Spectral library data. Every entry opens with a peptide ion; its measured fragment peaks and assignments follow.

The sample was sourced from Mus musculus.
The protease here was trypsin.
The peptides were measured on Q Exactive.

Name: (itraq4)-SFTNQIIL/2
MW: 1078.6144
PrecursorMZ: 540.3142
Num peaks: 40
101.071 49 imm Q
110.071 37
120.081 148 imm F
145.108 31 whole tag
199.181 30
226.082 56
226.635 54
231.627 44
232.140 31 b1
245.186 112 y2
260.136 35
288.648 93
291.214 133
297.654 128
306.167 110
344.164 30
361.682 47
379.209 140 b2
387.201 49
404.299 58
446.215 33
462.247 107 b3-H2O
480.258 145 b3
491.331 46
576.289 64 b4-H2O
577.255 39
578.363 82
594.301 368 b4
611.327 272
660.294 41
694.364 150 a5
704.348 36 b5-H2O
705.332 70 b5-NH3
708.397 28
721.357 46
722.359 999 b5
790.423 35
807.449 28 a6
835.444 132 b6
876.363 27
Estimated probability: 0.99